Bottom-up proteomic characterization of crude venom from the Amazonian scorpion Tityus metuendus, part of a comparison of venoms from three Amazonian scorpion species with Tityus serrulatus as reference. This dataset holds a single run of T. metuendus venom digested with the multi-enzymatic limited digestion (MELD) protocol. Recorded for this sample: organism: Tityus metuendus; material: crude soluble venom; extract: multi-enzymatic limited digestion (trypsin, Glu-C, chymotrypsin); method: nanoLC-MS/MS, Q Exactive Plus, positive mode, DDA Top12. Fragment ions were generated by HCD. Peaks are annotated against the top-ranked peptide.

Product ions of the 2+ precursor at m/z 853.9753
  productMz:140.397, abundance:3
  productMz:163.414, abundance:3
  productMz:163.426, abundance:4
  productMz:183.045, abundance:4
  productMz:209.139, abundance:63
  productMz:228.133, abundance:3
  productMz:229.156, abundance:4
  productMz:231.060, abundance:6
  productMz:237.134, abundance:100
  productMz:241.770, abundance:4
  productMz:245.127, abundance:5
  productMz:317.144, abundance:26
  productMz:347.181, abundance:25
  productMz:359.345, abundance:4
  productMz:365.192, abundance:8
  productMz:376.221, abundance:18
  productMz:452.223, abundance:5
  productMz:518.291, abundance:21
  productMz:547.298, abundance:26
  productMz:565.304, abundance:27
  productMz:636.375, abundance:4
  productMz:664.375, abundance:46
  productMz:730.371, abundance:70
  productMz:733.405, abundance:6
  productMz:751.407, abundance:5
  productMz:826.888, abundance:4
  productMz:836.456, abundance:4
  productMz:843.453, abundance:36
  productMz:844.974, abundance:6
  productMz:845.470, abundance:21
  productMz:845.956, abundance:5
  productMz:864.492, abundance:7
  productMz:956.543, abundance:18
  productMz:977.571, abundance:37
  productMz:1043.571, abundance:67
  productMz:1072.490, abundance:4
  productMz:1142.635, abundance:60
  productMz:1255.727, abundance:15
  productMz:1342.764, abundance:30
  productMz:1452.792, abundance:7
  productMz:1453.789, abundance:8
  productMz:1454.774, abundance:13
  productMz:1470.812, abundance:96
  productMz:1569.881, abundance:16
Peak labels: 518.291 y4, 730.371 y6 +PD, 843.453 y7 +I, 956.543 y8 +L, 1043.571 y9 +S, 1142.635 y10 +V, 1255.727 y11 +L, 1342.764 y12 +S, 1470.812 y13 +Q, 1569.881 y14 +V, 237.134 b2 +HV, 365.192 b3 +Q, 452.223 b4 +S, 565.304 b5 +L, 664.375 b6 +V, 751.407 b7 +S, 864.492 b8 +L, 977.571 b9 +I, 1452.792 y13-H2O, 1453.789 y13-NH3, 347.181 b3-H2O, 547.298 b5-H2O, 209.139 a2, 844.974 precursor-H2O++, 228.133 int. VQ
Assignment: HVQSLVSLIPDETLR
Assignment confidence: 0.99
Mass error: -0.1 ppm
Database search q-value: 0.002
Precursor neutral mass: 1705.936 Da